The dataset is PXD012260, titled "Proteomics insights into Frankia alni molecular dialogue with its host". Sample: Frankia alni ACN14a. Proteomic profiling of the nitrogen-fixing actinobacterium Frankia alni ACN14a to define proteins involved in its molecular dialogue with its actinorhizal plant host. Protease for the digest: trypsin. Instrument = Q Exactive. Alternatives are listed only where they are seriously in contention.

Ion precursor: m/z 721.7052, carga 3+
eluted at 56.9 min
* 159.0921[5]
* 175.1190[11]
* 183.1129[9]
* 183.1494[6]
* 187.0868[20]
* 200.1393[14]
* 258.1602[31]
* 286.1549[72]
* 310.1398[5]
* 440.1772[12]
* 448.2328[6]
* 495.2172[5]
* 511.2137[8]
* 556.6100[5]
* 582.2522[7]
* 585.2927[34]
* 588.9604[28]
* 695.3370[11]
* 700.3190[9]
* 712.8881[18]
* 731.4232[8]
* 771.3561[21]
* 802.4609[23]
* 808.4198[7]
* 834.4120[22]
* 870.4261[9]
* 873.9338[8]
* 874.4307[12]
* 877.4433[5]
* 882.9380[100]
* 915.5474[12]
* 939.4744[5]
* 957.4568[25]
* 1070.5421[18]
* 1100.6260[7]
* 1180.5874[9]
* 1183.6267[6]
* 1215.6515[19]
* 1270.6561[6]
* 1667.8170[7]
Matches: {"VWLPPDANSLLSVADHC(+57.02)LR": "99%"}
PTMs: carbamidomethylation on C17
Calculated monoisotopic mass: 2162.0943 Da
Cleavages seen: 13 of 18
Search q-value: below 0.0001
Source protein: Phosphoketolase (FRAAL3470, Q0RK45)
Location: 578-596
Organism: Frankia alni
Residues whose order the peaks leave open: V1-W2, P5-N8, C17-L18
Assignments: {"y16^2": 882.9380, "b2": 286.1549, "y4": 585.2927, "a2": 258.1602, "y16^3": 588.9604, "y8": 957.4568, "y15^2": 834.4120, "y6": 771.3561, "y9": 1070.5421, "y16-NH3^2": 874.4307, "y1": 175.1190, "y5": 700.3190, "y7": 870.4261, "y16-H2O^2": 873.9338, "y15": 1667.8170, "PPDANS internal": 582.2522, "y10": 1183.6267, "y11": 1270.6561, "y3": 448.2328, "PPD internal": 310.1398, "immonium W": 159.0921, "y17^2": 939.4744, "PPDAN internal": 495.2172}